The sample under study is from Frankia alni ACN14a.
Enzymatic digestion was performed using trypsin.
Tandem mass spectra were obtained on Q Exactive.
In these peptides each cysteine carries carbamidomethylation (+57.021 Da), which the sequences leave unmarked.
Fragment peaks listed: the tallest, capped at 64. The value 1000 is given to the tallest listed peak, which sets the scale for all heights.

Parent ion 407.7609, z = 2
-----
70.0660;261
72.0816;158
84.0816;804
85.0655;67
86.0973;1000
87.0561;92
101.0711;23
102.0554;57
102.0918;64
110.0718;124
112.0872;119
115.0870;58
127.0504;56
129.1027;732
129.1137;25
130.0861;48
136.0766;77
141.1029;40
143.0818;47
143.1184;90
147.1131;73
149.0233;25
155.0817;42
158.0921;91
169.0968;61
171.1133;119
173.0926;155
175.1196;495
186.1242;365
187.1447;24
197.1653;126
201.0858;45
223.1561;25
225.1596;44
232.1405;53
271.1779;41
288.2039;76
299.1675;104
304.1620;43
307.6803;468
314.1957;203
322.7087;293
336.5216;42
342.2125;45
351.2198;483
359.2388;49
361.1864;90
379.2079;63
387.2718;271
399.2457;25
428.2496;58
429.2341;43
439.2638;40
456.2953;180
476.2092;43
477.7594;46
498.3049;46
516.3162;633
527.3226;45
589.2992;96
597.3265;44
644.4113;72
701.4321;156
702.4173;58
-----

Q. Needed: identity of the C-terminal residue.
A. The residue is arginine (R).

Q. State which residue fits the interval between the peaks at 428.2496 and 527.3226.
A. Delta = 99.0730; match: valine (V) (residue mass 99.0684).

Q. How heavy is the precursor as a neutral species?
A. In daltons, 813.507, from (m/z − 1.00728) × 2.

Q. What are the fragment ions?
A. y1 +R = 175.12, y2 +I = 288.20, y3 +V = 387.27, y4 +E = 516.32, y5 +K = 644.41, y5²⁺ = 322.71, y6 +G = 701.43, y6²⁺ = 351.22, b2 +LG = 171.11, b4 +KE = 428.25, b5 +V = 527.32, y1-NH3 = 158.09, y2-NH3 = 271.18, y4-H2O = 498.30, y5-NH3²⁺ = 314.20, y6-H2O²⁺ = 342.21, a2 = 143.12, prec-NH3²⁺ = 399.25, GK internal = 186.12, Imm-V = 72.08, Imm-K-NH3 = 84.08, Imm-L/I = 86.10, Imm-E = 102.06, Imm-R-NH3 = 112.09, Imm-R = 129.11

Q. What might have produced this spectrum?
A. {"LGKEVIR": 0.99}

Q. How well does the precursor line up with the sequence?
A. m/z calculated: 407.7609. Resulting error: 0.0 ppm.

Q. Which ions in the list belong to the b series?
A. b2, b4 and b5.

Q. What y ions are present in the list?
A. y1, y2, y3, y4, y5 and y6.